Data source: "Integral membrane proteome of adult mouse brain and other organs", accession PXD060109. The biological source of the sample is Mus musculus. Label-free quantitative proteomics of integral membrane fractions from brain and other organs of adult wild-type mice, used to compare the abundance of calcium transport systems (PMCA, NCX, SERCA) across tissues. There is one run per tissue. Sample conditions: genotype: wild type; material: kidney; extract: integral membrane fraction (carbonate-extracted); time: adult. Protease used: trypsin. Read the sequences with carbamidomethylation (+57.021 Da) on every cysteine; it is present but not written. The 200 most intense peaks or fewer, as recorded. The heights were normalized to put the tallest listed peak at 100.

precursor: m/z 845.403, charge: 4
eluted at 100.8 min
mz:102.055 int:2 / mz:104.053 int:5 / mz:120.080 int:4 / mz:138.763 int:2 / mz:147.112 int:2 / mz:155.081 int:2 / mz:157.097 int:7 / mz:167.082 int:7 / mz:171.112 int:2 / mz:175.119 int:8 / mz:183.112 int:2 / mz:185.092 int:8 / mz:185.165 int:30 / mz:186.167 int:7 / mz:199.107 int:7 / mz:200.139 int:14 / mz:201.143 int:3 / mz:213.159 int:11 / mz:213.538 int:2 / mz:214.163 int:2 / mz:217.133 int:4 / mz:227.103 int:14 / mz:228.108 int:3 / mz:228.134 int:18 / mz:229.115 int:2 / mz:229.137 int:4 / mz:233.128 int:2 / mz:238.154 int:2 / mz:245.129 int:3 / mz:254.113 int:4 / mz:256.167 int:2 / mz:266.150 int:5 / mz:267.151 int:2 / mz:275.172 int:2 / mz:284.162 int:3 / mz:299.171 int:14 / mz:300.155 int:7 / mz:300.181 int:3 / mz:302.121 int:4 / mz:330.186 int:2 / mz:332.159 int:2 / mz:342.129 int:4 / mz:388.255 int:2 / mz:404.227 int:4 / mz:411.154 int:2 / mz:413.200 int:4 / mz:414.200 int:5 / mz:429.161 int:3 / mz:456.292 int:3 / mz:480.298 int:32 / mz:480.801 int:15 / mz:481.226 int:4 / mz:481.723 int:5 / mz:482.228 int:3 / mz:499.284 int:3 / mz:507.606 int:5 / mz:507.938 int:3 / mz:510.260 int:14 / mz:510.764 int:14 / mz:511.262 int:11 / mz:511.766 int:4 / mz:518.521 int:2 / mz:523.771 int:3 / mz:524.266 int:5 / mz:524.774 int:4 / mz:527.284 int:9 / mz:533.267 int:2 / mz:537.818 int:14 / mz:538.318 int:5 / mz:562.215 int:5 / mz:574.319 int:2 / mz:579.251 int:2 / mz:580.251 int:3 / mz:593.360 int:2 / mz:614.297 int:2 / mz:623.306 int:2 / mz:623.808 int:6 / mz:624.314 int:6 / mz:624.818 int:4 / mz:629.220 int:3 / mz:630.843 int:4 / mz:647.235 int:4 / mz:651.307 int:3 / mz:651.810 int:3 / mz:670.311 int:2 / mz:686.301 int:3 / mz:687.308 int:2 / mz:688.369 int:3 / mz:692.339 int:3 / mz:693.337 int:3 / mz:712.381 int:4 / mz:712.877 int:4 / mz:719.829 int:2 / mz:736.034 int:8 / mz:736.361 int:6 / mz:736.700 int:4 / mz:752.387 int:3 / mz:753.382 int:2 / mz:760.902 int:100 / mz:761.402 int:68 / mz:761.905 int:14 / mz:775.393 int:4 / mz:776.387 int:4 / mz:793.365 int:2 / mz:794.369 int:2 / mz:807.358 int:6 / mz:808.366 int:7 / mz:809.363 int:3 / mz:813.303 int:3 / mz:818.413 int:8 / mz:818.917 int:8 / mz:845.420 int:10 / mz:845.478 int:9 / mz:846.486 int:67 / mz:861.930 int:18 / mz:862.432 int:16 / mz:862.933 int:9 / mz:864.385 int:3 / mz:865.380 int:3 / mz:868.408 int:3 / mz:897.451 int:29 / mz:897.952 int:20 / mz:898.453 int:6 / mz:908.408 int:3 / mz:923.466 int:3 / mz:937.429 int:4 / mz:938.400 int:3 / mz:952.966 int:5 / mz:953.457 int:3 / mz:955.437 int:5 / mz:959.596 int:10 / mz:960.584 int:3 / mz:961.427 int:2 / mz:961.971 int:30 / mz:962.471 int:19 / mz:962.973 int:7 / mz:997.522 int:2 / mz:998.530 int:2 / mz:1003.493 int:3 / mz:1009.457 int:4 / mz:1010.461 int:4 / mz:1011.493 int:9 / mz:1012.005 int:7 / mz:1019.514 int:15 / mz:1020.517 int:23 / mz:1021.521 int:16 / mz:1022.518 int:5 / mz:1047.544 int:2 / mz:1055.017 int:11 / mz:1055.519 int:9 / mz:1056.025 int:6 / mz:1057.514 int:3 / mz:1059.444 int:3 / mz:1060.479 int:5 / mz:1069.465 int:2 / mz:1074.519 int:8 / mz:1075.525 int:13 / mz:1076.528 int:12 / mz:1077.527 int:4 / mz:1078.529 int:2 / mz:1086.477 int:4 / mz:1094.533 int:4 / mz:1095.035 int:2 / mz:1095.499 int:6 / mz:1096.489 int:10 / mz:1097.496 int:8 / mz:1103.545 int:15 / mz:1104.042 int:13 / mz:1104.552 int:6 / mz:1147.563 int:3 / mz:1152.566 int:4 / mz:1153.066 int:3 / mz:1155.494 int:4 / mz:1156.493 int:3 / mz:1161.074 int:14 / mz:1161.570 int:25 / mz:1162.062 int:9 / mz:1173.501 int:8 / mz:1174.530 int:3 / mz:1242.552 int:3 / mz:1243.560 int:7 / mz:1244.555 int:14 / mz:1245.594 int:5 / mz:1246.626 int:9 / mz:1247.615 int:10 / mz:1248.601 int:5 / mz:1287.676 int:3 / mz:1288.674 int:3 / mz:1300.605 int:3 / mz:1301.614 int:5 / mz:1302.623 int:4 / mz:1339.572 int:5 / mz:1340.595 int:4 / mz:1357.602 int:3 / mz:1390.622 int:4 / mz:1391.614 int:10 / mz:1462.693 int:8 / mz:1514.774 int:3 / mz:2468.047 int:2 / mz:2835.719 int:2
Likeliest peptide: IGELNPEDSMSPSVEASDPYADDPIRHPALR (confidence 99%)
Modifications: none
Chemical formula: C144H224N40O52S
Matched intensity: 52%
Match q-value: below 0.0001
Protein's organism: Mus musculus
Order not shown by the fragments: I1-G2, L4-N5, P6-D8, A21-D22, P24-R26, P28-L30
Marked peaks:
y1 +R: 175.119
y4 +PAL: 456.292
y5 +H: 593.360
y8 +PIR: 959.596
y8++: 480.298
y9++ +D: 537.818
y11++ +AD: 630.843
y12++ +Y: 712.381
y13++ +P: 760.902
y13+++: 507.606
y14++ +D: 818.413
y15++ +S: 861.930
y16++ +A: 897.451
y17++ +E: 961.971
y18++ +V: 1011.493
y19++ +S: 1055.017
y20++ +P: 1103.545
y20+++: 736.034
b2 +IG: 171.112
b3 +E: 300.155
b5 +LN: 527.284
b8 +PED: 868.408
b9 +S: 955.437
b10 +M: 1086.477
b11 +S: 1173.501
b13 +PS: 1357.602
y13-NH3++: 752.387
y17-H2O++: 952.966
y20-H2O++: 1094.533
b5-NH3: 510.260
b9-H2O: 937.429
b9-NH3: 938.400
b10-NH3: 1069.465
b11-H2O: 1155.494
b13-H2O: 1339.572
a5: 499.284
SP-CO internal: 157.097
SP-H2O internal: 167.082
SP internal: 185.092
PE-CO internal: 199.107
LN-CO internal: 200.139
PE internal: 227.103
LN internal: 228.134
PSV-H2O internal: 266.150
PSV internal: 284.162
PYA internal: 332.159
PED internal: 342.129
PSVE internal: 413.200
GELN internal: 414.200
PEDS internal: 429.161
PYADD internal: 562.215
PEDSMS internal: 647.235
imm. E: 102.055
imm. M: 104.053
LN-CO internal iso1: 201.143
PE internal iso1: 228.108
LN internal iso1: 229.137
y8++ iso1: 480.801
y13+++ iso1: 507.938
y9++ iso1: 538.318
y12++ iso1: 712.877
y13++ iso1: 761.402
y13++ iso2: 761.905
y14++ iso1: 818.917
y15++ iso1: 862.432
y15++ iso2: 862.933
y16++ iso1: 897.952
y16++ iso2: 898.453
y17++ iso1: 962.471
y17++ iso2: 962.973
y19++ iso1: 1055.519
y19++ iso2: 1056.025
y20-H2O++ iso1: 1095.035
y20++ iso1: 1104.042
y20++ iso2: 1104.552
b11-H2O iso1: 1156.493
Apparently also in the isolation window: VIPSQEHLDGPLPEPFSNGEIQK [z=3] - y1 147.112, b2 213.159, y2 275.172, y3 388.255, y5 574.319, y7 775.393, b9 1019.514